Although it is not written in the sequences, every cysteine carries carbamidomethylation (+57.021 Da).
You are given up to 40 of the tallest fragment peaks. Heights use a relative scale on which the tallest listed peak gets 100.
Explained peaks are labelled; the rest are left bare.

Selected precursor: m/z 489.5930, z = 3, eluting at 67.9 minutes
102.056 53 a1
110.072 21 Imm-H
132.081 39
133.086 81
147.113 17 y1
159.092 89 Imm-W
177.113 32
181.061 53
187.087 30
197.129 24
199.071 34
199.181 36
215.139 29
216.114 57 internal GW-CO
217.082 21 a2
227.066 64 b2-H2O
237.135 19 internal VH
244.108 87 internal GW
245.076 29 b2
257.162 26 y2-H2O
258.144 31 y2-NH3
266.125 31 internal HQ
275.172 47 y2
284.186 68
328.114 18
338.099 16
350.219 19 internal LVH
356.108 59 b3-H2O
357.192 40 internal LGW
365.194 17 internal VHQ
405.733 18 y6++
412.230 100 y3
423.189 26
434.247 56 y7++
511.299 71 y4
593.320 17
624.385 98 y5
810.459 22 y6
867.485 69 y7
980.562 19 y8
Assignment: EDELLGWLVHQK
Probability: 99%
Modifications: none; Chemical formula: C67H103N17O20; Monoisotopic mass: 1465.7565 Da; Error: +0.4 ppm; Matched intensity: 70%; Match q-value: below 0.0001; From protein: Hulk, isoform F (hlk, E1JGY6); Protein positions: 577-588; Observed mass: 1465.757 Da; Stretches of unproven order: E1-D2, E3-L4

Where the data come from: organism=Drosophila melanogaster. Sample details: material: flight muscle. Proteins were cut into peptides with trypsin. Run on Q Exactive HF, fragmented with HCD.